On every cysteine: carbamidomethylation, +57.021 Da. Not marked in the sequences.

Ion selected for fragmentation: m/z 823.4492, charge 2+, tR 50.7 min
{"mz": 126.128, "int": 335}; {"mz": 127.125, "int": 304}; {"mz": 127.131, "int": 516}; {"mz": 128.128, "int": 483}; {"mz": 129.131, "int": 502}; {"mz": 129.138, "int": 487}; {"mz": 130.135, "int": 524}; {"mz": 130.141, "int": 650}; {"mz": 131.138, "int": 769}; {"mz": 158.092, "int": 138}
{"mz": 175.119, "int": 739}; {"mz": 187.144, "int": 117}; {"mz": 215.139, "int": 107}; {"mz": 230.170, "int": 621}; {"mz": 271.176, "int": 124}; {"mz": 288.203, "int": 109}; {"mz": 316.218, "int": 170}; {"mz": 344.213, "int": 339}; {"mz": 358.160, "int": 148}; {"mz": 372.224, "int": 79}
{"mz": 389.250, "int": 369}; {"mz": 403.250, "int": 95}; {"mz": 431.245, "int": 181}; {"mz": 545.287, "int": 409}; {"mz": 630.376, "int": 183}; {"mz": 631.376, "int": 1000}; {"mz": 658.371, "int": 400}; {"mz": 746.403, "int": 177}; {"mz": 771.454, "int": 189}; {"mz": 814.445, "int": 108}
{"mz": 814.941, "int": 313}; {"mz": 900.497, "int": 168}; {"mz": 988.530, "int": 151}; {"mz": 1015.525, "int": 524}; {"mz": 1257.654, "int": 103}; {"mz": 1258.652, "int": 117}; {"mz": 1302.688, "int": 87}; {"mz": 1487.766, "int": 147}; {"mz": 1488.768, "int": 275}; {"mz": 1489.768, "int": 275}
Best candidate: TKNSNILEDLETLR
P(correct): 0.90
PTMs: none; Formula: C69H120N20O26; Calculated mass: 1644.8683 Da; Backbone bonds with an ion: 7 of 13; From protein: Coatomer subunit delta (ARCN1, P48444); Residues: 71-84; Protein's organism: Homo sapiens; Precursor neutral mass: 1644.884 Da; Residues the ladder does not order: T1-N3, S4-I6, L7-E8, L10-E11
Fragment assignments:
{"mz": 126.128, "int": 335} "n/a"; {"mz": 127.125, "int": 304} "n/a"; {"mz": 127.131, "int": 516} "n/a"; {"mz": 128.128, "int": 483} "n/a"; {"mz": 129.131, "int": 502} "n/a"; {"mz": 129.138, "int": 487} "n/a"; {"mz": 130.135, "int": 524} "n/a"; {"mz": 130.141, "int": 650} "n/a"; {"mz": 131.138, "int": 769} "n/a"; {"mz": 158.092, "int": 138} "y1-NH3"
{"mz": 175.119, "int": 739} "y1"; {"mz": 187.144, "int": 117} "n/a"; {"mz": 215.139, "int": 107} "n/a"; {"mz": 230.170, "int": 621} "n/a"; {"mz": 271.176, "int": 124} "y2-NH3"; {"mz": 288.203, "int": 109} "y2"; {"mz": 316.218, "int": 170} "n/a"; {"mz": 344.213, "int": 339} "n/a"; {"mz": 358.160, "int": 148} "int. LED"; {"mz": 372.224, "int": 79} "y3-NH3"
{"mz": 389.250, "int": 369} "y3"; {"mz": 403.250, "int": 95} "n/a"; {"mz": 431.245, "int": 181} "n/a"; {"mz": 545.287, "int": 409} "n/a"; {"mz": 630.376, "int": 183} "n/a"; {"mz": 631.376, "int": 1000} "y5"; {"mz": 658.371, "int": 400} "n/a"; {"mz": 746.403, "int": 177} "y6"; {"mz": 771.454, "int": 189} "n/a"; {"mz": 814.445, "int": 108} "n/a"
{"mz": 814.941, "int": 313} "n/a"; {"mz": 900.497, "int": 168} "n/a"; {"mz": 988.530, "int": 151} "y8"; {"mz": 1015.525, "int": 524} "n/a"; {"mz": 1257.654, "int": 103} "n/a"; {"mz": 1258.652, "int": 117} "n/a"; {"mz": 1302.688, "int": 87} "y11"; {"mz": 1487.766, "int": 147} "n/a"; {"mz": 1488.768, "int": 275} "n/a"; {"mz": 1489.768, "int": 275} "n/a"

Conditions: Biological source: Homo sapiens. The sample: strain: U1810; material: lung cancer cell line cells; time: 32 h after transfection; method: TMT-10plex, HiRIEF, Q Exactive. These are HCD spectra.